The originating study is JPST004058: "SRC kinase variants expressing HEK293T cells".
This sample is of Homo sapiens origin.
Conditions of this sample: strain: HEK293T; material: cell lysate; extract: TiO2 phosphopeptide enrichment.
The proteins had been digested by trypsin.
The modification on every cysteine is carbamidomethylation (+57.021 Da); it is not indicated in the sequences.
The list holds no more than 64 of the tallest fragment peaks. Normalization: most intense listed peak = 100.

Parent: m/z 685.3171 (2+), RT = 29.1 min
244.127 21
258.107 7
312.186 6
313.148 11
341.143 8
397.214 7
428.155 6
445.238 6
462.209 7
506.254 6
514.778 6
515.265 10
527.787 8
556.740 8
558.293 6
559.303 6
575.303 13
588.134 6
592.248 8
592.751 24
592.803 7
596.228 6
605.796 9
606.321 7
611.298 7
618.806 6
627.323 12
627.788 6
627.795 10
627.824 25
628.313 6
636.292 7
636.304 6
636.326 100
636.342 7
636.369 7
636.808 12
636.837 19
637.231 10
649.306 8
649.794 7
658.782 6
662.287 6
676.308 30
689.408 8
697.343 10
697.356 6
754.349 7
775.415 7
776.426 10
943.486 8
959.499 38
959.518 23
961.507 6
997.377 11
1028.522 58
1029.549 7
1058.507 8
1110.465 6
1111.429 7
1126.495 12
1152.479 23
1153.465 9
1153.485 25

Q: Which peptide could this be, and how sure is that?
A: DKS[Phospho]PSSLLEDAK
Confidence in the match: 0.99

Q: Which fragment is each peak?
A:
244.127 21 b2
258.107 7 ?
312.186 6 ?
313.148 11 b3-H3PO4
341.143 8 ?
397.214 7 ?
428.155 6 ?
445.238 6 ?
462.209 7 ?
506.254 6 ?
514.778 6 ?
515.265 10 ?
527.787 8 ?
556.740 8 ?
558.293 6 ?
559.303 6 ?
575.303 13 y5
588.134 6 ?
592.248 8 ?
592.751 24 ?
592.803 7 ?
596.228 6 ?
605.796 9 ?
606.321 7 ?
611.298 7 ?
618.806 6 ?
627.323 12 ?
627.788 6 ?
627.795 10 y11²⁺
627.824 25 ?
628.313 6 ?
636.292 7 ?
636.304 6 ?
636.326 100 p-H3PO4²⁺
636.342 7 ?
636.369 7 ?
636.808 12 ?
636.837 19 ?
637.231 10 ?
649.306 8 ?
649.794 7 ?
658.782 6 ?
662.287 6 ?
676.308 30 p-H2O²⁺
689.408 8 ?
697.343 10 b7-H3PO4
697.356 6 ?
754.349 7 ?
775.415 7 y7
776.426 10 ?
943.486 8 ?
959.499 38 y9
959.518 23 ?
961.507 6 ?
997.377 11 ?
1028.522 58 y10-H3PO4
1029.549 7 ?
1058.507 8 ?
1110.465 6 ?
1111.429 7 ?
1126.495 12 y10
1152.479 23 b10
1153.465 9 ?
1153.485 25 b10 iso1